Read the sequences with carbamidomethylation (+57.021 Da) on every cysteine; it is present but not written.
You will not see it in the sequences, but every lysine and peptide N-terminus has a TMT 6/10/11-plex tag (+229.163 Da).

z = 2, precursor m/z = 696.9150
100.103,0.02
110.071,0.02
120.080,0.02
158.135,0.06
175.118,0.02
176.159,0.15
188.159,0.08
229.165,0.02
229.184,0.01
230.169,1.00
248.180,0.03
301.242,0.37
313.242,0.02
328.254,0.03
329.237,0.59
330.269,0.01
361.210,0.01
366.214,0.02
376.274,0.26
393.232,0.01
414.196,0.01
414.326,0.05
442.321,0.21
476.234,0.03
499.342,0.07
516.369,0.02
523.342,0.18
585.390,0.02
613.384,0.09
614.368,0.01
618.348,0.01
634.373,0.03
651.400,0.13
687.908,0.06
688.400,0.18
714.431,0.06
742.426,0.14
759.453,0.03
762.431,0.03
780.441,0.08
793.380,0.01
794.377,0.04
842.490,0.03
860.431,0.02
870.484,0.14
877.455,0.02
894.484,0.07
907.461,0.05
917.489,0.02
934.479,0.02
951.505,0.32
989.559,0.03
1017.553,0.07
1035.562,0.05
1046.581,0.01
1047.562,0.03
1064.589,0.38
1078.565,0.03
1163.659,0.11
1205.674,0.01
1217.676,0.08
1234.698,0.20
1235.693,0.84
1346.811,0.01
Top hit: VIGNEQFK (99%)
PTMs: only the fixed ones | Error: -1.7 ppm | Share of listed intensity explained: 69% | Cleavages seen: 7 of 7 | Protein: Peptidyl-prolyl cis-trans isomerase D (NEMVEDRAFT_v1g103092, A7S3C4) | Taxon: Nematostella vectensis | Measured neutral mass: 1391.815 Da | Stretches of unproven order: none
Fragment assignments: 120.080 = imm. F | 230.169 = tag ion | 301.242 = a(1)+ | 329.237 = b(1)+ | 376.274 = y(1)+ | 414.196 = internal IGNE | 414.326 = a(2)+ | 442.321 = b(2)+ | 499.342 = b(3)+ | 523.342 = y(2)+ | 585.390 = a(4)+ | 613.384 = b(4)+ | 634.373 = y(3)-NH3+ | 651.400 = y(3)+ | 687.908 = prec-H2O++ | 688.400 = prec-NH3++ | 714.431 = a(5)+ | 742.426 = b(5)+ | 762.431 = y(4)-H2O+ | 780.441 = y(4)+ | 842.490 = a(6)+ | 870.484 = b(6)+ | 877.455 = y(5)-NH3+ | 894.484 = y(5)+ | 934.479 = y(6)-NH3+ | 951.505 = y(6)+ | 989.559 = a(7)+ | 1017.553 = b(7)+ | 1046.581 = y(7)-H2O+ | 1047.562 = y(7)-NH3+ | 1064.589 = y(7)+

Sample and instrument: The sample analysed here came from Nematostella vectensis. Sample conditions: material: decellularized mesoglea (extracellular matrix). Proteins were digested with trypsin. The instrument used was Q Exactive.